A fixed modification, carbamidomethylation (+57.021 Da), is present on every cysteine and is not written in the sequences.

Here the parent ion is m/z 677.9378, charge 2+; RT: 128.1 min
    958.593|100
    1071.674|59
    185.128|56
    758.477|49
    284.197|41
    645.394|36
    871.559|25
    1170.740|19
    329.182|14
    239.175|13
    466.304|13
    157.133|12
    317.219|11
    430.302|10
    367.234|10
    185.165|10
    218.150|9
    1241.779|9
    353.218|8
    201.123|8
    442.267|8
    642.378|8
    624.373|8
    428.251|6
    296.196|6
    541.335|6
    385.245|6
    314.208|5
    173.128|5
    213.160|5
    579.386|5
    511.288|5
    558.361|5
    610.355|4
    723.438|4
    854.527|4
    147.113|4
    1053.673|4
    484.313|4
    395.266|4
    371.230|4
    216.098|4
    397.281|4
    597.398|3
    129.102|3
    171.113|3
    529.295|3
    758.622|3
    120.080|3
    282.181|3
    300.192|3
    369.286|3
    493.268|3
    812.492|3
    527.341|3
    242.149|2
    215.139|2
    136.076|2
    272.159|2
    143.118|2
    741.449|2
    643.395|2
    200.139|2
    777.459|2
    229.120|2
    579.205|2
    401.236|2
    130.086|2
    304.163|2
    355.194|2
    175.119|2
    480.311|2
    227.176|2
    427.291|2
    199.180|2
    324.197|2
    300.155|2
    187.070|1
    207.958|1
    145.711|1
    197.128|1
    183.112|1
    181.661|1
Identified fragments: y1-H2O = 129.102, y1-NH3 = 130.086, AV-CO internal = 143.118, y1 = 147.113, a2 = 157.133, AV internal = 171.113, b2 = 185.128, VL-CO internal = 185.165, IL-CO internal = 199.180, y2-H2O = 200.139, y2-NH3 = 201.123, VL internal = 213.160, SQ internal = 216.098, y2 = 218.150, IL internal = 227.176, QI internal = 242.149, b3 = 284.197, LSI-H2O internal = 296.196, y3-NH3 = 300.192, LSI internal = 314.208, y3 = 317.219, LSQ internal = 329.182, a4 = 369.286, y7-NH3++ = 371.230, b4 = 397.281, SILS internal = 401.236, LSIL internal = 427.291, SQIV internal = 428.251, y4 = 430.302, ILSQ internal = 442.267, b5-H2O = 466.304, b5 = 484.313, y10-H2O++ = 527.341, y5-NH3 = 541.335, y5 = 558.361, b6-H2O = 579.386, b6 = 597.398, y6 = 645.394, y7-NH3 = 741.449, y7 = 758.477, y8-NH3 = 854.527, y8 = 871.559, y9 = 958.593, y10-H2O = 1053.673, y10 = 1071.674, y11 = 1170.740, y12 = 1241.779
ID: IAVLSILSQIVAK
Probability correct: 0.99
Modifications: none; Elemental formula: C63H115N15O17; Precursor error: +1.1 ppm; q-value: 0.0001; From protein: Glutamine--fructose-6-phosphate aminotransferase [isomerizing] (glmS, P64227); Location: 407-419; Protein's organism: Staphylococcus aureus; Residues the ladder does not order: none

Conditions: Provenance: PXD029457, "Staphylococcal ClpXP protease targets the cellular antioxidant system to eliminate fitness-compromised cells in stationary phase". The sample was prepared from Staphylococcus aureus. Digested with trypsin. Data acquired on Orbitrap Fusion Lumos.